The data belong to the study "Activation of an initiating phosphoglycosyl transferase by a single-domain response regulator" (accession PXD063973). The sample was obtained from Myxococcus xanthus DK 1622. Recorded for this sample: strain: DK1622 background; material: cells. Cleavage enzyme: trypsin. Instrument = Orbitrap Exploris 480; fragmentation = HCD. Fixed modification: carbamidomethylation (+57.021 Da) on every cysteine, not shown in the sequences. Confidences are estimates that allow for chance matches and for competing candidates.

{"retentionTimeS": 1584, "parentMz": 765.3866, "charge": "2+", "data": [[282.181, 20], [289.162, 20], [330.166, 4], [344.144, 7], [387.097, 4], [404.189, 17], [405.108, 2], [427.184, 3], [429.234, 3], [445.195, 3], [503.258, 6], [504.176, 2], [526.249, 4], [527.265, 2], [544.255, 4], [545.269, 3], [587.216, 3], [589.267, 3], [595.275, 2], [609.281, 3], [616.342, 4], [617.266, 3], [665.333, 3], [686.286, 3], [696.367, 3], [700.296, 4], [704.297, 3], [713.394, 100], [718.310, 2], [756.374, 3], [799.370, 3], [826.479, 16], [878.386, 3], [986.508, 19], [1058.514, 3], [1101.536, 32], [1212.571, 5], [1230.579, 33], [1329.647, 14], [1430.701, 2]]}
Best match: VTVEDCLPLVDNR - very high, 99%
Formula: C64H108N18O23S
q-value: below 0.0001
From protein: DNA-directed RNA polymerase subunit omega (rpoZ, Q1D2S6)
Protein positions: 4-16
Protein's organism: Myxococcus xanthus
Neutral mass: 1528.759 Da
Residues whose order the peaks leave open: N12-R13
Labelled peaks: b3-H2O (282.181); y2 (289.162); TVE internal (330.166); VED internal (344.144); EDC-H2O internal (387.097); y3 (404.189); EDC internal (405.108); b4 (429.234); TVED internal (445.195); y4 (503.258); VEDC internal (504.176); b5-H2O (526.249); y5 (616.342); y11(2+) (665.333); b6-H2O (686.286); y6-NH3 (696.367); b6 (704.297); y6 (713.394); precursor-H2O(2+) (756.374); b7-H2O (799.370); y7 (826.479); y8 (986.508); y9 (1101.536); y10-H2O (1212.571); y10 (1230.579); y11 (1329.647); y12 (1430.701)